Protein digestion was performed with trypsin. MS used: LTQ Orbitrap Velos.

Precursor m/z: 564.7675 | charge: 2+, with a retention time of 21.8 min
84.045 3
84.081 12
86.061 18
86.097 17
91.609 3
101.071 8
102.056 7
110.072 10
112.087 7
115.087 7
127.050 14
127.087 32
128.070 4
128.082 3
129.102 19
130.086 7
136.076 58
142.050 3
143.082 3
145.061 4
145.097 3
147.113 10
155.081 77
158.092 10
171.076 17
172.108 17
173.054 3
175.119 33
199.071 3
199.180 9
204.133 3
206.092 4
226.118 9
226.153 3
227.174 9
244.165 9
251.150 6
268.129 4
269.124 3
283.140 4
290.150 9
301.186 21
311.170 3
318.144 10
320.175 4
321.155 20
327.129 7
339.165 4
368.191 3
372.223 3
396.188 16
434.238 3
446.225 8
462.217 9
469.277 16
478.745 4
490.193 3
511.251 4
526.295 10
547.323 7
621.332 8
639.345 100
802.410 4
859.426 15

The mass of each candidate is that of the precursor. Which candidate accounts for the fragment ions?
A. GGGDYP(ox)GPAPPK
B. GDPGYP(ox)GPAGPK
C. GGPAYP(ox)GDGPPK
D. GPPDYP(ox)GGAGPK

B, GDPGYP(ox)GPAGPK. Matched b and y ions: 2 for A, 14 for B, 3 for C and 5 for D.

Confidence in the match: 90%
Peaks accounted for: 147.113 is y(1), 244.165 is y(2), 301.186 is y(3), 372.223 is y(4), 469.277 is y(5), 526.295 is y(6), 639.345 is y(7), 320.175 is y(7)++, 802.410 is y(8), 859.426 is y(9), 478.745 is y(10)++, 173.054 is b(2), 327.129 is b(4), 490.193 is b(5), 129.102 is y(1)-H2O, 130.086 is y(1)-NH3, 226.153 is y(2)-H2O, 145.061 is a(2), 226.118 is internal GPA, 268.129 is internal P(ox)GP, 283.140 is internal GPAG, 318.144 is internal PGY, 339.165 is internal P(ox)GPA, 396.188 is internal P(ox)GPAG, 84.081 is Imm-K-NH3, 136.076 is Imm-Y